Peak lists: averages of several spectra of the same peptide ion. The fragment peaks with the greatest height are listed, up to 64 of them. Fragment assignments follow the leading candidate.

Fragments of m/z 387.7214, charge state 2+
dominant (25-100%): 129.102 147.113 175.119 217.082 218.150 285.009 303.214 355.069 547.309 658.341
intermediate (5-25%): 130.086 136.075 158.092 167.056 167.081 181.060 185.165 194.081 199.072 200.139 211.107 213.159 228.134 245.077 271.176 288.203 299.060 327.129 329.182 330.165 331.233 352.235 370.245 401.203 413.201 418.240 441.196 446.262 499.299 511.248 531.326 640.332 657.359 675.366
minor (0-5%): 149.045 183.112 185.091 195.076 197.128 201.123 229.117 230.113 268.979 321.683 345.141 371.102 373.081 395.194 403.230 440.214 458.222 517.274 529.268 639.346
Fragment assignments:
147.11	y_1
218.15	y_2
331.23	y_3
446.26	y_4
547.31	y_5
675.37	y_6
228.13	b_2
329.18	b_3
129.10	y_1-H2O
130.09	y_1-NH3
201.12	y_2-NH3
657.36	y_6-H2O
658.34	y_6-NH3
211.11	b_2-NH3
200.14	a_2
327.13	internal QTD-H2O
330.17	internal TDL
345.14	internal QTD
401.20	internal TDLA
458.22	internal QTDL
Proposed sequence: VQTDLAK (very strong)
PTMs: none
Monoisotopic mass: 773.4283 Da
Intensity explained: 37%
Backbone bonds with an ion: 6 of 6
Species: Homo sapiens
Order not fixed by the main ion series: none

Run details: Sample from Homo sapiens. Precursor fragmentation: HCD.